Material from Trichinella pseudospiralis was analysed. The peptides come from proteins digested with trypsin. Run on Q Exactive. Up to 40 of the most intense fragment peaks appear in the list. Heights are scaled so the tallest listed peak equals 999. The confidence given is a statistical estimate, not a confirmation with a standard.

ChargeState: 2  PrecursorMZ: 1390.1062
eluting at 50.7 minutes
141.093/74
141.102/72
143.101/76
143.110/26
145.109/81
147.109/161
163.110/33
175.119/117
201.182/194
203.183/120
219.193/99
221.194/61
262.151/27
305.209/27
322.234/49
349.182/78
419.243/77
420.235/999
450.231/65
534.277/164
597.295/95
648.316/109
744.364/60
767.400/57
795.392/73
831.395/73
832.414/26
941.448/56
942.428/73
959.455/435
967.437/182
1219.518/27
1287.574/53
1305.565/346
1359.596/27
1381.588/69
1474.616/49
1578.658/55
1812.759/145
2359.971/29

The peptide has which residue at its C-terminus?
Arginine, i.e. R.

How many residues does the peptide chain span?
Residues: 23.

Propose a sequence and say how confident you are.
1. (+304.21)-N(+0.98)NNFGDSFGTDSGSDQSFFTSSR: 98%

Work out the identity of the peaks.
420.235 b1, 959.455 y8, 1305.565 y12, 967.437 b6, 534.277 b2, 1812.759 y17, 175.119 y1, 648.316 b3, 597.295 y5, 349.182 y3, 831.395 y7, 795.392 b4, 942.428 y8-NH3, 1381.588 precursor-NH3²⁺, 450.231 y4, 744.364 y6, 767.400 a4, 941.448 y8-H2O, 1578.658 y15, 1287.574 y12-H2O, 1474.616 b11, 2359.971 y22, 305.209 cleaved tag, 262.151 y2, 1359.596 b10